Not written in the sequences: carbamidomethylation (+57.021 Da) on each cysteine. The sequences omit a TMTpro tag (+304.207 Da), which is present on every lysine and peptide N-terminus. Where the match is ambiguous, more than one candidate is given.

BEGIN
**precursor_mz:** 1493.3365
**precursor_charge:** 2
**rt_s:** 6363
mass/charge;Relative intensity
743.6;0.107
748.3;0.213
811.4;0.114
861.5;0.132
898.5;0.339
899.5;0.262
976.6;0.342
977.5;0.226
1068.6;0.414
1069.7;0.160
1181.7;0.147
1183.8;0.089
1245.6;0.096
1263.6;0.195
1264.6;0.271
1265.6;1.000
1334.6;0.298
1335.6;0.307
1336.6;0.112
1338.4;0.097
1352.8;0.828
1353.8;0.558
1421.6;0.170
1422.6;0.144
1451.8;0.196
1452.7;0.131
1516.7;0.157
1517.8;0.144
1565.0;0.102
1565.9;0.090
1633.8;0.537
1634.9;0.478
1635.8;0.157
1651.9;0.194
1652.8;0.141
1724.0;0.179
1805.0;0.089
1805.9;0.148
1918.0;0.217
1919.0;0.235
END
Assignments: y5 811.4, y6 +S 898.5, y8 +GI 1068.6, y9 +L 1181.7, y11 +GN 1352.8, y12 +V 1451.8, y13 +L 1565.0, y14 +S 1651.9, b5 748.3, b6 +L 861.5, b7 +D 976.6, b10 +SSL 1263.6, b11 +A 1334.6, b12 +S 1421.6, b14 +LV 1633.8, b16 +GN 1805.0, b17 +L 1918.0, y11-NH3 1335.6, b10-H2O 1245.6, b7 isotope 977.5, y8 isotope 1069.7, y11-NH3 isotope 1336.6, y11 isotope 1353.8, b12 isotope 1422.6, y12 isotope 1452.7, y13 isotope 1565.9, b14 isotope 1634.9, y14 isotope 1652.8, b17 isotope 1919.0
Leading candidate: ALGSDLDSSLASLVGNLGISGTTTK (prob. 99%)
Modified residues: only the fixed ones; Molecular formula: C116[13C]14H223N29[15N]4O45; Precursor mass error: +1.9 ppm; Backbone bonds with an ion: 12 of 24; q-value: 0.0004; From protein: Clathrin coat assembly protein AP180 (SNAP91, O60641); Residues: 752-776; Neutral mass: 2984.658 Da

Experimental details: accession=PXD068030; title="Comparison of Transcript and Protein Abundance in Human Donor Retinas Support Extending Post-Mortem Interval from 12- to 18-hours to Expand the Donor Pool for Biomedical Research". The biological source of the sample is Homo sapiens. Experimental condition: material: retina (macular punch inferior to fovea); mixed in multiplex: post-mortem interval 12 h and 18 h, 7 donors; fraction: high pH fraction 34% acetonitrile. Digested with trypsin. Instrument = Orbitrap Eclipse; fragmentation = CID. Low-resolution MS/MS; allow 0.5 m/z on fragment masses.